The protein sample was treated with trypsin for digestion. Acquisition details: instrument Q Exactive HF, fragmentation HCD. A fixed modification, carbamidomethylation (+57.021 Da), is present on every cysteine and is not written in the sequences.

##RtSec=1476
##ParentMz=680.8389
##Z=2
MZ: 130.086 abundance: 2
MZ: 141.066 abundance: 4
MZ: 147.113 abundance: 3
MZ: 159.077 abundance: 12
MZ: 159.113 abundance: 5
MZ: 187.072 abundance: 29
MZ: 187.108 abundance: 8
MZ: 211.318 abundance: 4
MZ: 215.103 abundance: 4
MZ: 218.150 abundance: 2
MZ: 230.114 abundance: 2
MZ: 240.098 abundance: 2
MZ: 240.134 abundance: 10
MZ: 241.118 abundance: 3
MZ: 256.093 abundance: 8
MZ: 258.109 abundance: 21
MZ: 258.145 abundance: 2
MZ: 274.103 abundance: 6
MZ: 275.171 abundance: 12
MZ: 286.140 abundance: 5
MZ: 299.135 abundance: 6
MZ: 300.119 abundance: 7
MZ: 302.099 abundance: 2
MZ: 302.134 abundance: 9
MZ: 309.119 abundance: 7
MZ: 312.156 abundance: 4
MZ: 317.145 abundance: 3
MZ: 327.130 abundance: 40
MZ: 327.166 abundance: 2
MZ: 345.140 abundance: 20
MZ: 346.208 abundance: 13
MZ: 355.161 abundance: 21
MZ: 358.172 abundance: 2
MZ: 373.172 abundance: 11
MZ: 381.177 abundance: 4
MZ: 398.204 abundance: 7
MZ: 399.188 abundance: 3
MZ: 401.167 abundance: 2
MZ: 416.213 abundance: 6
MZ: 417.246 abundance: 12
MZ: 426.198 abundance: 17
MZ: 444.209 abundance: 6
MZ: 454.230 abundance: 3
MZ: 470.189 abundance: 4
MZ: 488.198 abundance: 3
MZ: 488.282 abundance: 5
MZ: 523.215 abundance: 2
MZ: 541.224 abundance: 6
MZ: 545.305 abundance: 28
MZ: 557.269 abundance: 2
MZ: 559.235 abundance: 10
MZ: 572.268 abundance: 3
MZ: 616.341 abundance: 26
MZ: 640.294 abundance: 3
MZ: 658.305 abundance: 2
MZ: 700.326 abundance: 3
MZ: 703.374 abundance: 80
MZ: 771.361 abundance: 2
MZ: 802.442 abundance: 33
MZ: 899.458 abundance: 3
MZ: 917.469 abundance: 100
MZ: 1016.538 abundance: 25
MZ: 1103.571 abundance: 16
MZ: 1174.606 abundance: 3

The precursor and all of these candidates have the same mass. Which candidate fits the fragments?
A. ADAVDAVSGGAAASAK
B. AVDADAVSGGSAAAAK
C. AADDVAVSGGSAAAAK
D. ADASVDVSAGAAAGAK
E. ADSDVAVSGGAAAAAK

Result: D, ADASVDVSAGAAAGAK.

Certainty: 0.99
What each peak is: 130.086 [y1-17], 147.113 [y1], 159.077 [a2], 159.113 [int. SV-28], 187.072 [b2], 187.108 [int. SV], 215.103 [int. VD], 218.150 [y2], 230.114 [a3], 240.098 [b3-18], 256.093 [int. DAS-18], 258.109 [b3], 258.145 [y3-17], 274.103 [int. DAS], 275.171 [y3], 302.134 [int. SVD], 317.145 [a4], 327.130 [b4-18], 345.140 [b4], 346.208 [y4], 373.172 [int. DASV], 416.213 [a5], 417.246 [y5], 426.198 [b5-18], 444.209 [b5], 488.282 [y6], 541.224 [b6-18], 545.305 [y7], 559.235 [b6], 616.341 [y8], 640.294 [b7-18], 658.305 [b7], 703.374 [y9], 802.442 [y10], 899.458 [y11-18], 917.469 [y11], 1016.538 [y12], 1103.571 [y13], 1174.606 [y14]